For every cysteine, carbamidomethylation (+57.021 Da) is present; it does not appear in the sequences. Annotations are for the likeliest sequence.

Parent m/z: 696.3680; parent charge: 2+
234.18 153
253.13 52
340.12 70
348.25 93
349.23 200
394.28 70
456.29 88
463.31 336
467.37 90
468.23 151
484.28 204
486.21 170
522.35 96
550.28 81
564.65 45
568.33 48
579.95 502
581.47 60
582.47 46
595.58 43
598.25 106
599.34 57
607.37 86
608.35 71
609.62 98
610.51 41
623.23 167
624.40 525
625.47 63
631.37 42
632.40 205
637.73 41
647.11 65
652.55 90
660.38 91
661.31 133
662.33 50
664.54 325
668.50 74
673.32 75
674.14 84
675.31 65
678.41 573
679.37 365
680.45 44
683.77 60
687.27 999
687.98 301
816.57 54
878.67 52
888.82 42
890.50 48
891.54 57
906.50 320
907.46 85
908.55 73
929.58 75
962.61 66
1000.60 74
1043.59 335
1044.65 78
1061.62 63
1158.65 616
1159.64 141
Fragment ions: y2 +SK 234.18; y3 +N[+0.9840] 349.23; y4 +H 486.21; y5 +I 599.34; b4 484.28; b8 906.50; b9 +H 1043.59; b9++ 522.35; b10 +N[+0.9840] 1158.65; b10++ 579.95; y4-H2O 468.23; y8-H2O 890.50; y8-NH3 891.54; b4-NH3 467.37; b6-H2O 678.41; a4 456.29; precursor-H2O++ 687.27; b8 M+1 907.46; b9 M+1 1044.65; b10 M+1 1159.64
Likeliest peptide: RDVLPDPIHN[+0.9840]SK
Conf.: high
Mods: deamidation on N10
Formula: C60H98N18O20
Calculated mass: 1390.7205 Da
Precursor error: +0.7 ppm
Share of listed intensity explained: 51%
Cleavages seen: 5 of 11
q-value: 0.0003
Observed mass: 1390.721 Da

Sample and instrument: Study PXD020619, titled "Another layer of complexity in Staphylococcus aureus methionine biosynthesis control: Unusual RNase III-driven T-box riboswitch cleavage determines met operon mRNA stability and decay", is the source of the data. Sample origin: Staphylococcus aureus subsp. aureus str. Newman. The proteins underwent trypsin digestion. Precursors were fragmented using CID. Fragments were measured at unit resolution, so match them within 0.5 m/z.